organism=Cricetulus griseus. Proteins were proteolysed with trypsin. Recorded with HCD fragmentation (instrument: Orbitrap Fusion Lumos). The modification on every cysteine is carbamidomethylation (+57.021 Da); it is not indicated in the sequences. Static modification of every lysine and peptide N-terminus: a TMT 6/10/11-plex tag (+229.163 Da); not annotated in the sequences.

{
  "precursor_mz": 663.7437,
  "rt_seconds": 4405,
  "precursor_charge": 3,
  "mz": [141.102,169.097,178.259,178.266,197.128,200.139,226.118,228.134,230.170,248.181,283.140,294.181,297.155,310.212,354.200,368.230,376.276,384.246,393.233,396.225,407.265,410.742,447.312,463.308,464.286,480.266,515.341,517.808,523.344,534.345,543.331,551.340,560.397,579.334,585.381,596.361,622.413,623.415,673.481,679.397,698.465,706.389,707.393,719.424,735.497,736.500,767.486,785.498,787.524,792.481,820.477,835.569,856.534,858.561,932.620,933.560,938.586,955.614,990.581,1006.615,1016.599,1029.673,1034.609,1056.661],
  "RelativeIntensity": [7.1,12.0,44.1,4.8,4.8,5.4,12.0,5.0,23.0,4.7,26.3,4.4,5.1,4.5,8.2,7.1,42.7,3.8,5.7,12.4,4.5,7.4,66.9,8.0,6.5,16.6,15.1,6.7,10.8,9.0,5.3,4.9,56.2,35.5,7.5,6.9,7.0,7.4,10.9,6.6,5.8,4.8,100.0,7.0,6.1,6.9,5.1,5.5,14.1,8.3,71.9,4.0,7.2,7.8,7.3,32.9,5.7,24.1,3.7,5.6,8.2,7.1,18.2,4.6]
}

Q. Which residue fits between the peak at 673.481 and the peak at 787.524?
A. The gap equals 114.043 and corresponds to asparagine (N), which has a residue mass of 114.043.

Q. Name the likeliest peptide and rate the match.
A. YSVQLLTPANLLAK
ID confidence: 99%

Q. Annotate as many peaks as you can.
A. 141.102 is PA-CO internal, 169.097 is PA internal, 200.139 is VQ-CO internal, 228.134 is VQ internal, 230.170 is tag ion, 283.140 is PAN internal, 376.276 is y1, 393.233 is b1, 396.225 is PANL internal, 447.312 is y2, 480.266 is b2, 551.340 is a3, 560.397 is y3, 579.334 is b3, 585.381 is y9++, 673.481 is y4, 679.397 is a4, 707.393 is b4, 787.524 is y5, 792.481 is a5, 820.477 is b5, 858.561 is y6, 933.560 is b6, 938.586 is y7-NH3, 955.614 is y7, 1006.615 is a7, 1016.599 is b7-H2O, 1034.609 is b7, 1056.661 is y8

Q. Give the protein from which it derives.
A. RuvB-like helicase (Ruvbl1, G3HIC5), residues 405 to 418.

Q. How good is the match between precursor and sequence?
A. Calculated m/z: 663.7431; error: +0.8 ppm.

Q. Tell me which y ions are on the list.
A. y1, y2, y3, y4, y5, y6, y7, y8 and y9.